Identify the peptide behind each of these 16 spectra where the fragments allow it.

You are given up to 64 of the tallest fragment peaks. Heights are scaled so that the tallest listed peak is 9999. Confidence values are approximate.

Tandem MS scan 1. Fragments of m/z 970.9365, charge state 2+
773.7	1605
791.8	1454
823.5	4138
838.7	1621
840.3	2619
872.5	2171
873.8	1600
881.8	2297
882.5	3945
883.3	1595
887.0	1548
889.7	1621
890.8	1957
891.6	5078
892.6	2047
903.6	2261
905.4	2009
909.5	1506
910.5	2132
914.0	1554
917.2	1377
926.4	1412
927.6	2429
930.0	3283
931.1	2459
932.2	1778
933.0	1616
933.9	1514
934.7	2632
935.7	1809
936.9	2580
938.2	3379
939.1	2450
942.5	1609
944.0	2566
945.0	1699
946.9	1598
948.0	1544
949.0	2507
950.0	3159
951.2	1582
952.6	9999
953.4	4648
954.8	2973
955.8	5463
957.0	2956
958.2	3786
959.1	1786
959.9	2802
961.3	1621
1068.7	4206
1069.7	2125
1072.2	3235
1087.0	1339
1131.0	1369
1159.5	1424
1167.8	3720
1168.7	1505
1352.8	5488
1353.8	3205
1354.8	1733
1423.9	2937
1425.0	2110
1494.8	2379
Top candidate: NFLAAAGQVNMDAEM[Oxidation]EGR selected as M+1 (50%); or NFLAAAGQVNM[Oxidation]DAEMEGR selected as M+1 (5%)
Positional isomers that this scan does not fully resolve.
Ion assignments for the leading candidate: 773.7: b8, 823.5: y7, 840.3: y16++, 872.5: b9, 954.8: y8, 1068.7: y9, 1069.7: y9 isotope, 1167.8: y10, 1168.7: y10 isotope, 1352.8: y12, 1353.8: y12 isotope, 1423.9: y13, 1425.0: y13 isotope, 1494.8: y14

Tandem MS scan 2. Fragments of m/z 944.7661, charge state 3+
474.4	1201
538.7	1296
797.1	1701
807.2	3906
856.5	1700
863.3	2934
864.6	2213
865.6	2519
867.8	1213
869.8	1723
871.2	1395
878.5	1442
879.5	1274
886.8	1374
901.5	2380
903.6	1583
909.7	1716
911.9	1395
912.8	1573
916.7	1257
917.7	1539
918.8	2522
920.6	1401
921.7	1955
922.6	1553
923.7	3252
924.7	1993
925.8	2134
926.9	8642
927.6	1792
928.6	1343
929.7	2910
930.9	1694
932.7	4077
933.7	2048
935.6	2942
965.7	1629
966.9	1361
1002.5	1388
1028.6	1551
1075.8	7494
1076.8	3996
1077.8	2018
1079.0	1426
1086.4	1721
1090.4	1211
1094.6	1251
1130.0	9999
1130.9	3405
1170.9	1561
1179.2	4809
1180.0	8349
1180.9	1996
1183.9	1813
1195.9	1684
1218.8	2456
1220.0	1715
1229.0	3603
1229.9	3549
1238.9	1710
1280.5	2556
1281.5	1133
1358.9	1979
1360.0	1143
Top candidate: DGAMVVSDNGGSKPNYYPNSYDN[Deamidated]LPR selected as M+1 (30%); or DGAMVVSDNGGSKPNYYPN[Deamidated]SYDNLPR selected as M+1 (30%); or DGAMVVSDNGGSKPNYYPNSYDNLPR selected as M+2 (15%); or DGAMVVSDNGGSKPN[Deamidated]YYPNSYDNLPR selected as M+1 (10%)
Deamidation and a 13C precursor both add about 1 Da.
Protein match: catalase (SELMODRAFT_106736, D8S1Z6); Residues: 390-415; Species: Selaginella moellendorffii
Ion assignments for the leading candidate: 474.4: b5, 797.1: b16++, 807.2: y13++, 865.6: y7, 878.5: b17++, 926.9: b18++, 1090.4: b12, 1130.0: y20++, 1180.0: y21++, 1218.8: b13, 1229.0: y22++, 1358.9: y25++

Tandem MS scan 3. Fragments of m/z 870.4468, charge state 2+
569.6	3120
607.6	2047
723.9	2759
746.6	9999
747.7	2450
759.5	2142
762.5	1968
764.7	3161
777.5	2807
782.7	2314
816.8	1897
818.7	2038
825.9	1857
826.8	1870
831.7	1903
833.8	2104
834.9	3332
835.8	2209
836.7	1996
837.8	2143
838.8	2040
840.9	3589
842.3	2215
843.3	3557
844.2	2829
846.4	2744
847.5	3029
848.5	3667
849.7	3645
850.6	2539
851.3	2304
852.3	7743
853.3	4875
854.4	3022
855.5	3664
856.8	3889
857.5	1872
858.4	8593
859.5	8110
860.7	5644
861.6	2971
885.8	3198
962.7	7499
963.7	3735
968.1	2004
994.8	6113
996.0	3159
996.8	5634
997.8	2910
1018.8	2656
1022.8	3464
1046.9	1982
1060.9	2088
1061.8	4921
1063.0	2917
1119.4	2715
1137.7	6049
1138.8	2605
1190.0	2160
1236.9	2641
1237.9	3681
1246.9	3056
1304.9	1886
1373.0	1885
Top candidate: LVQYVDYINQN[Deamidated]IEK (35%); or LVQYVDYINQ[Deamidated]NIEK (30%); or LVQYVDYIN[Deamidated]QNIEK (20%)
Positional isomers that this scan does not fully resolve.
Protein match: Peptidase M20 dimerisation domain-containing protein (SELMODRAFT_92972, D8RF79); Residues: 302-315; Species: Selaginella moellendorffii
Ion assignments for the leading candidate: 569.6: y9++, 746.6: y6, 747.7: y6 isotope, 764.7: y12++, 994.8: b8, 996.0: b8 isotope, 1022.8: y8, 1137.7: y9, 1138.8: y9 isotope, 1236.9: b10 or y10

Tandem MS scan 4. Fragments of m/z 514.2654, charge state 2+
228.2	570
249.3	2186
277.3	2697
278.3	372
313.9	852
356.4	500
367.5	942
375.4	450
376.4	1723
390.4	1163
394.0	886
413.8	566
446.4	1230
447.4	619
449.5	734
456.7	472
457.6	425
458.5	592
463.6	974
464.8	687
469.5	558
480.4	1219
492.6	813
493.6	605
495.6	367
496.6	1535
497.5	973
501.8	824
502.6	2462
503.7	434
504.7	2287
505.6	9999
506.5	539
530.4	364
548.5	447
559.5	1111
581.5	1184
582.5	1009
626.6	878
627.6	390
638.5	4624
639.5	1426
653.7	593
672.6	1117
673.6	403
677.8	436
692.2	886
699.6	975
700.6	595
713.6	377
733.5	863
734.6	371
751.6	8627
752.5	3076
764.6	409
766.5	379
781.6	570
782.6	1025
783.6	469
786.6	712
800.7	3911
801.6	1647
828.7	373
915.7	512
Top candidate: YLLGTSM[Oxidation]AR (98%)
Mods: oxidation on M7; Theoretical neutral mass: 1026.5168 Da; Stretches of unproven order: Y1-L2, S6-M7, A8-R9
Ion assignments: 228.2: y2-H2O, 249.3: a2, 277.3: b2, 375.4: y3-H2O, 376.4: y7++ or y3-NH3, 390.4: b3, 447.4: b4, 480.4: y4, 505.6: p-H2O++, 530.4: b5-H2O, 548.5: b5, 581.5: y5, 638.5: y6, 639.5: y6 isotope, 733.5: y7-H2O, 751.6: y7, 752.5: y7 isotope, 764.6: b7-H2O, 782.6: b7, 783.6: b7 isotope

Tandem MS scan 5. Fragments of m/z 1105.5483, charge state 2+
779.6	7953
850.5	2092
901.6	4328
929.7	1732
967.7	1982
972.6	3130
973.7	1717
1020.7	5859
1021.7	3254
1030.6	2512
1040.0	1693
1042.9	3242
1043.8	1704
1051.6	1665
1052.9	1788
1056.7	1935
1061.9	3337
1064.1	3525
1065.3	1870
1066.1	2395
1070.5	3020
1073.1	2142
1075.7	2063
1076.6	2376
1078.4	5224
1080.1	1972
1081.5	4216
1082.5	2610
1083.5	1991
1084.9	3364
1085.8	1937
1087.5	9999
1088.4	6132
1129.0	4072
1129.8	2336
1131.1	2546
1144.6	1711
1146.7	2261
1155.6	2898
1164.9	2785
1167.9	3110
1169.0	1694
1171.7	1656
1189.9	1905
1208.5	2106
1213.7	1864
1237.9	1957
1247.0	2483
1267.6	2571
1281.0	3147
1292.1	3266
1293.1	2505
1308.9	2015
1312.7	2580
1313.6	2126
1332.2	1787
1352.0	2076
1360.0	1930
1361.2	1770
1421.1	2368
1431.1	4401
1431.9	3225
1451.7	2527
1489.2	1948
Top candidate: no confident match

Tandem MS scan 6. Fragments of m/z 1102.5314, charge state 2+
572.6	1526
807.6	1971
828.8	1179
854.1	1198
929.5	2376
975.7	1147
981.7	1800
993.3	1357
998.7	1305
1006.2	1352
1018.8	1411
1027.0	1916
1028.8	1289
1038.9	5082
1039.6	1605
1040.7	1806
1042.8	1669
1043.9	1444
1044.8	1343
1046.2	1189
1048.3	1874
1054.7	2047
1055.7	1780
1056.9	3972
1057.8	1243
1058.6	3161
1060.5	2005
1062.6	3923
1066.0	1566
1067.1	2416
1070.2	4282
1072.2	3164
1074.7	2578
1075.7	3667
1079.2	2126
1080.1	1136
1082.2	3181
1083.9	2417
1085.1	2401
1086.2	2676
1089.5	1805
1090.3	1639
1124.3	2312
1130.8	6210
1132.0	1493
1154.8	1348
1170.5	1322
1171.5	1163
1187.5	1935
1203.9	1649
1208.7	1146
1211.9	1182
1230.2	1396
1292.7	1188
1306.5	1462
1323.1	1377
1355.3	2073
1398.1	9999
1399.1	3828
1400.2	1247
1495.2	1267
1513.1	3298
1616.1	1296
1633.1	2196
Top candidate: SM[Oxidation]DTAGLDPAVSNGQATPLGASK (50%)
Ion assignments: 572.6: y6, 807.6: b8, 975.7: b10, 1074.7: b11, 1130.8: y12, 1132.0: y12 isotope, 1211.9: y13-H2O, 1398.1: y15, 1399.1: y15 isotope, 1513.1: y16, 1633.1: b17

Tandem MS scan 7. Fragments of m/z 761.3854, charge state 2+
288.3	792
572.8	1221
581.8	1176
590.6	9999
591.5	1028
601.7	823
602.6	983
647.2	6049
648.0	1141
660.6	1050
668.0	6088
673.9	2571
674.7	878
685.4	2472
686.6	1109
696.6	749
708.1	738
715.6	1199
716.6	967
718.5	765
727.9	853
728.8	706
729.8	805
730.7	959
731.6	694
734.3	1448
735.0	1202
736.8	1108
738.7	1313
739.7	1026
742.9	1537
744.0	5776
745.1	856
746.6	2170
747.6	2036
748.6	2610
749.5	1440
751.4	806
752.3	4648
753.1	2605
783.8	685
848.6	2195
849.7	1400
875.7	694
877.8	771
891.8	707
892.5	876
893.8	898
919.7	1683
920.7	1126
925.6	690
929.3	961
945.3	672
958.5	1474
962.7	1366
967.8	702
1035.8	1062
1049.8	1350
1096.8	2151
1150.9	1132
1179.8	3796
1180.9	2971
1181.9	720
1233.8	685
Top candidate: IDLPYATSEQDLR selected as M+1 (99%)
Mods: none; Theoretical neutral mass: 1519.7518 Da; Protein match: Sar1, ras family GTPase (Sar1b-2, D8RTX3); Residues: 131-143; Species: Selaginella moellendorffii; Stretches of unproven order: I1-D2, P4-Y5, E9-D11, L12-R13
Ion assignments: 288.3: y2, 590.6: y10++, 602.6: b5, 647.2: y11++, 660.6: y5, 746.6: a7, 747.6: y6, 752.3: p-H2O++, 848.6: y7, 849.7: y7 isotope, 919.7: y8, 920.7: y8 isotope, 962.7: a9, 1179.8: y10, 1180.9: y10 isotope, 1233.8: b11

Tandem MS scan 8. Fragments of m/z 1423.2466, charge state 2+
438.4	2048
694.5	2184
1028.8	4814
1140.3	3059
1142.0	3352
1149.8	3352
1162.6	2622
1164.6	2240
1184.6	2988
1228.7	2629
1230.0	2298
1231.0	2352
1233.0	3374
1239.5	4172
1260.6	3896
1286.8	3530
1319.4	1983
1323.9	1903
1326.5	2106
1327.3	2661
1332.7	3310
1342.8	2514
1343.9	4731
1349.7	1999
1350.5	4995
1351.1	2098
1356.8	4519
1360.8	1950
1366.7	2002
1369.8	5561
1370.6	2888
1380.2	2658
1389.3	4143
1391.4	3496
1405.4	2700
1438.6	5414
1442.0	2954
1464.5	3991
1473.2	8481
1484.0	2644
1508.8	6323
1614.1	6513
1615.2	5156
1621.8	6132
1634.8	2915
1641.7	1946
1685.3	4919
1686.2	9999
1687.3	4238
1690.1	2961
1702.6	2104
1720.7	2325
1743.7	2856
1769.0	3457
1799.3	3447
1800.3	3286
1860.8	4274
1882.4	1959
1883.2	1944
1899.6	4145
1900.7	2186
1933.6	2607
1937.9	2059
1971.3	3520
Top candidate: DIVAQIAYATIAGDVIMAAAYAHELPR selected as M+2 (60%)
Ion assignments: 694.5: b7-NH3, 1028.8: b10-H2O, 1142.0: b11-H2O, 1230.0: y11, 1231.0: b12, 1286.8: b25++, 1342.8: y12, 1442.0: y13, 1484.0: b15-H2O, 1614.1: y15, 1685.3: y16

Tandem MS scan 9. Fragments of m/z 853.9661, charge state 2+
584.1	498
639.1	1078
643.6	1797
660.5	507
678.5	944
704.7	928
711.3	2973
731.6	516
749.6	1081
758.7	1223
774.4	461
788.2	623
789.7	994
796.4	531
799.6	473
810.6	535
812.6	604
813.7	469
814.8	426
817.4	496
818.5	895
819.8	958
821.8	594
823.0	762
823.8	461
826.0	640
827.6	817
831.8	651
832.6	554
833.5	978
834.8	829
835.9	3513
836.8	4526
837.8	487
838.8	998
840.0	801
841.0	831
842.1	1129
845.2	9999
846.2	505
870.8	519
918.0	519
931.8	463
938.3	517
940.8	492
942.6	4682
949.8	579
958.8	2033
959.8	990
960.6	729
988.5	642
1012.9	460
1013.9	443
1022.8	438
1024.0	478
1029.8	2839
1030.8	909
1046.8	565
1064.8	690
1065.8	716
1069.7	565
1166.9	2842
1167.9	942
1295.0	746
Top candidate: EGIIQHATVN[Deamidated]NLAIGR (98%)
Mods: deamidation on N10; Theoretical neutral mass: 1705.9111 Da; Stretches of unproven order: G2-I3, T8-V9, N11-R16
Ion assignments: 584.1: y11++, 639.1: y12-H2O++, 643.6: y6, 660.5: b6-H2O, 678.5: b6, 704.7: y13++, 731.6: b7-H2O, 749.6: b7, 758.7: y7, 789.7: y15++, 833.5: b8-NH3, 845.2: p-H2O++, 949.8: b9, 958.8: y9, 959.8: y9 isotope, 1029.8: y10, 1030.8: y10 isotope, 1046.8: b10-H2O, 1064.8: b10, 1166.9: y11, 1167.9: y11 isotope, 1295.0: y12

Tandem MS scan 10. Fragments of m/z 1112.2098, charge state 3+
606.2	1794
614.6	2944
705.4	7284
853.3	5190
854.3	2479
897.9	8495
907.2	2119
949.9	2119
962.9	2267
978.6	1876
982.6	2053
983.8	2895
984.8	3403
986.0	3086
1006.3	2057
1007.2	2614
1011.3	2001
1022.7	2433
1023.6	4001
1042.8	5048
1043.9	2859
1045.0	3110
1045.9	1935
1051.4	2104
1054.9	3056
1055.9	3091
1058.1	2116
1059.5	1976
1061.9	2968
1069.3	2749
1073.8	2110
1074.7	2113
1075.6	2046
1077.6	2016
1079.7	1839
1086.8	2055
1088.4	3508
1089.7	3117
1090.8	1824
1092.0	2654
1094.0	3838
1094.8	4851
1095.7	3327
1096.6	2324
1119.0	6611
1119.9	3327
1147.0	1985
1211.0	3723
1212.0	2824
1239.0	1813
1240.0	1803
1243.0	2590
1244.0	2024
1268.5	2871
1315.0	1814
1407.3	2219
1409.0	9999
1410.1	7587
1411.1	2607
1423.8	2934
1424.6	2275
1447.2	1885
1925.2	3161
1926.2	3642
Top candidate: SFGQMLDAMNQVLETGAMPTPAPSMLPTIQR selected as M+2 (50%); or SFGQMLDAMN[Deamidated]QVLETGAMPTPAPSMLPTIQR selected as M+1 (20%); or SFGQ[Deamidated]MLDAMNQVLETGAMPTPAPSMLPTIQR selected as M+1 (10%); or SFGQMLDAMNQ[Deamidated]VLETGAMPTPAPSMLPTIQR selected as M+1 (5%)
Deamidation and a 13C precursor both add about 1 Da.
Protein match: SHSP domain-containing protein (SELMODRAFT_172034, D8RJR5); Residues: 25-55; Species: Selaginella moellendorffii
Ion assignments for the leading candidate: 606.2: y11++, 614.6: y5, 705.4: y13++, 853.3: b16-H2O++, 949.9: y18++, 1006.3: y19++, 1042.8: y9, 1043.9: y9 isotope, 1055.9: y20++, 1077.6: b10-H2O, 1211.0: y11, 1212.0: y11 isotope, 1409.0: y13, 1410.1: y13 isotope, 1925.2: b18, 1926.2: b18 isotope

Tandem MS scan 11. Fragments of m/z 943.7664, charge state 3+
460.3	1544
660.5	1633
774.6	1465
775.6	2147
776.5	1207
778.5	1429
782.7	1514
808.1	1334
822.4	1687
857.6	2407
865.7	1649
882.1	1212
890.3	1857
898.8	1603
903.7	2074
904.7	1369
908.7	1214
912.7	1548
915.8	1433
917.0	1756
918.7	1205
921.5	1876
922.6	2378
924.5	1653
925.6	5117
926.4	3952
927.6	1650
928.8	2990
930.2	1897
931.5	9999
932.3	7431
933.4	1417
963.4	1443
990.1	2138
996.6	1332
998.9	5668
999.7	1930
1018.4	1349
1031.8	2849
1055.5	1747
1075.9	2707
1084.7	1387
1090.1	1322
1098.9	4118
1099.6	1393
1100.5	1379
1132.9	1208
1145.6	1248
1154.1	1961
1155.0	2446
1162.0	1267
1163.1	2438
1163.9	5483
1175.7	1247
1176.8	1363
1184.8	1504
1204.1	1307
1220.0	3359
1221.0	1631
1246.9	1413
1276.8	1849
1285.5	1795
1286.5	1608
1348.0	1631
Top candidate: EEMIESIHESSHATN[Deamidated]TQQDSIGVER selected as M+1 (55%); or EEMIESIHESSHATNTQ[Deamidated]QDSIGVER selected as M+1 (20%); or EEMIESIHESSHATNTQQDSIGVER selected as M+2 (10%); or EEMIESIHESSHATNTQQ[Deamidated]DSIGVER selected as M+1 (5%)
Deamidation and a 13C precursor both add about 1 Da.
Ion assignments for the leading candidate: 460.3: y4, 660.5: y6, 775.6: y7, 776.5: y7 isotope, 782.7: b14-H2O++, 903.7: y8, 904.7: y8 isotope, 998.9: y18++, 1031.8: y9, 1098.9: b9, 1132.9: y10, 1163.9: y21++, 1220.0: y22++

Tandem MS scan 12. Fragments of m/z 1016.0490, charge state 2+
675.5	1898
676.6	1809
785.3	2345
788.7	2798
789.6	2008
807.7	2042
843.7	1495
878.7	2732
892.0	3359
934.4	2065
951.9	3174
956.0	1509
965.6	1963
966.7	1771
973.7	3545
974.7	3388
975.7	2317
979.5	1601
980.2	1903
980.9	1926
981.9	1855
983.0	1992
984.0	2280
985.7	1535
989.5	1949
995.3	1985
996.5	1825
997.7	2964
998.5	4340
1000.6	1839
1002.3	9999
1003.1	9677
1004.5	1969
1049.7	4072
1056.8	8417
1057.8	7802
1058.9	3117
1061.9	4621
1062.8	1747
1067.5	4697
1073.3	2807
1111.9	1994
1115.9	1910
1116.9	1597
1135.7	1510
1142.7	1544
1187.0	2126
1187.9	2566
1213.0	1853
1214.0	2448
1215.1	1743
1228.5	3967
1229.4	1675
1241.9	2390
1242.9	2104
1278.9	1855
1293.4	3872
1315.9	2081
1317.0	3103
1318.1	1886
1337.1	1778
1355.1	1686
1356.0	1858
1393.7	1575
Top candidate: APPSTFLEADLVLWTVGGR selected as M+2 (30%)
Ion assignments: 675.5: y6, 788.7: y14++ or y7, 979.5: y18++, 1000.6: y9, 1142.7: b11

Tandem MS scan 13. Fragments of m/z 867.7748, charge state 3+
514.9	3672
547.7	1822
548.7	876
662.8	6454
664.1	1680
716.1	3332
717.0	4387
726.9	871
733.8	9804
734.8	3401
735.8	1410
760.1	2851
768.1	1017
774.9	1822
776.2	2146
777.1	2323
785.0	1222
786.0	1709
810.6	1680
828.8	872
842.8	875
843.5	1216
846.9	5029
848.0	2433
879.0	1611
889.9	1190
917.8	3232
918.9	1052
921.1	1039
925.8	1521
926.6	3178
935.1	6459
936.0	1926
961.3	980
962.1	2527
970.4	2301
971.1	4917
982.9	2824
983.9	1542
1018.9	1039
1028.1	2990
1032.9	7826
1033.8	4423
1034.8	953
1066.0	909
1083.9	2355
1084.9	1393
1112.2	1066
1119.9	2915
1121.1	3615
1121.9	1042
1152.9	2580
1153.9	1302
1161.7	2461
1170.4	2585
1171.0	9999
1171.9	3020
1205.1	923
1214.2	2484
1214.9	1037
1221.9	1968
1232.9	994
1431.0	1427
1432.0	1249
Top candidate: LVYHQ[Deamidated]LDITSPDSVDALADWVSR (60%); or LVYHQLDITSPDSVDALADWVSR selected as M+1 (30%)
Deamidation and a 13C precursor both add about 1 Da.
Ion assignments for the leading candidate: 547.7: y4, 548.7: y4 isotope, 662.8: y5, 716.1: y13++, 733.8: y6, 734.8: y6 isotope, 828.8: y7-H2O, 846.9: y7, 848.0: y7 isotope, 917.8: y8, 918.9: y8 isotope, 935.1: b17++, 1032.9: y9, 1033.8: y9 isotope, 1121.1: b20++, 1171.0: b21++, 1431.0: y13, 1432.0: y13 isotope

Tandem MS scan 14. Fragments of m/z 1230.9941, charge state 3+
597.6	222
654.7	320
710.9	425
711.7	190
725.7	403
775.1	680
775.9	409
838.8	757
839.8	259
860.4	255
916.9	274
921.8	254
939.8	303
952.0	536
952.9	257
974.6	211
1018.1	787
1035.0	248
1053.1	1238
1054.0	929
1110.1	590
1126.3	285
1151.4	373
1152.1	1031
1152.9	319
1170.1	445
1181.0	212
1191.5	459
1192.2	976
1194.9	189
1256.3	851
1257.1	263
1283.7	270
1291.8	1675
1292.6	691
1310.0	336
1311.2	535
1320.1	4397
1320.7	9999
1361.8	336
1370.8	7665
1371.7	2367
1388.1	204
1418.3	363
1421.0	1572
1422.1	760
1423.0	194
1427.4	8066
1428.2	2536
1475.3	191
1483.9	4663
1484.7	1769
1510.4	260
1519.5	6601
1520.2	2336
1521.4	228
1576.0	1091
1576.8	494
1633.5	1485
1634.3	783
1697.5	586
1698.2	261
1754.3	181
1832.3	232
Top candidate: ALLQDIAIITGAEYIASDLGLKPETATFEQ[Deamidated]LGTAR (45%)
Ion assignments: 654.7: b6, 725.7: b7, 838.8: b8, 839.8: b8 isotope, 952.0: b9, 952.9: b9 isotope, 1035.0: b10-H2O, 1053.1: b10, 1181.0: b12, 1256.3: y23++, 1310.0: b13, 1320.1: y25++, 1370.8: y26++, 1427.4: y27++, 1483.9: y28++, 1519.5: y29++, 1576.0: y30++, 1633.5: y31++

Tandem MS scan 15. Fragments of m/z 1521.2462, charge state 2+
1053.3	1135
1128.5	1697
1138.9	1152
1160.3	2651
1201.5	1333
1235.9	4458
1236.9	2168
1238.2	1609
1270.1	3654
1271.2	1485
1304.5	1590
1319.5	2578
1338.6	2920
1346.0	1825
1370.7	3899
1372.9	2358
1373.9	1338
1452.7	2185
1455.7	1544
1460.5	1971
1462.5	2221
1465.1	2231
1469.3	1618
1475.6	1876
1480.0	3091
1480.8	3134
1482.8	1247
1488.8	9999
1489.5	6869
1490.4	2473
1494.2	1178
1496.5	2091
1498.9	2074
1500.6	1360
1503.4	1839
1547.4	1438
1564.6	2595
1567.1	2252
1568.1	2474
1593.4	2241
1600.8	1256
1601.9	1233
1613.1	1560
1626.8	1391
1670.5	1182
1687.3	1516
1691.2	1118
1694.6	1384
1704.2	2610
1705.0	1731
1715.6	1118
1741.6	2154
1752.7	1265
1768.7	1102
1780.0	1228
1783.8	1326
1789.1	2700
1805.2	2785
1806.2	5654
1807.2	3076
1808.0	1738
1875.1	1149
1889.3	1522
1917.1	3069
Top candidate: WDTVGYGPVLM[Oxidation]TPSFHPGQYASVVTWK selected as M+2 (45%)
Ion assignments: 1138.9: y10, 1235.9: y11 or b11, 1270.1: y23++, 1319.5: y24++, 1372.9: y12, 1373.9: y12 isotope, 1704.2: y15, 1805.2: y16 or b16

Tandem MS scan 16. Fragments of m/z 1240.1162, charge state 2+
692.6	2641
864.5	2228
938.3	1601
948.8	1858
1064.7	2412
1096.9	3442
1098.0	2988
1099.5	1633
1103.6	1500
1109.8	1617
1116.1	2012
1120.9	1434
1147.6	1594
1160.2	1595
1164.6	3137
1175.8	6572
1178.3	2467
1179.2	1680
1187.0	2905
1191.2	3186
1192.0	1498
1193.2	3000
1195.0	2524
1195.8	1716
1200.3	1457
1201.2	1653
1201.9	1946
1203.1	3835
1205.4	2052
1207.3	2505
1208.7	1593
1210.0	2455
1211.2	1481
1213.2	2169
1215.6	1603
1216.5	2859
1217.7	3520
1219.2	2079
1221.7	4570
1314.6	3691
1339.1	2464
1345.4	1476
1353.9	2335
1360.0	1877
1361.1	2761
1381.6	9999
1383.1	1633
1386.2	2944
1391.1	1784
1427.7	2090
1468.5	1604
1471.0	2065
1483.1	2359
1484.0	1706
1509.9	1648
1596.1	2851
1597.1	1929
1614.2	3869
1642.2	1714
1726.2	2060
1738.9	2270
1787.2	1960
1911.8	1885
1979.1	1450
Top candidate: KQAGPATVELTSTEEAGDFVGQNK selected as M+2 (35%)
Ion assignments: 692.6: y6, 864.5: y8 or b9-H2O, 1064.7: y10, 1096.9: b11, 1098.0: b11 isotope, 1381.6: y13, 1483.1: y14, 1484.0: y14 isotope, 1596.1: y15 or b16-H2O, 1614.2: b16, 1979.1: y19-NH3

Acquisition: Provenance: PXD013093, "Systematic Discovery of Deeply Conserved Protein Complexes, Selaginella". The material is from Selaginella moellendorffii. Enzyme: trypsin. Instrument used: Orbitrap Fusion Lumos. MS2 resolution: low (0.5 m/z tolerance).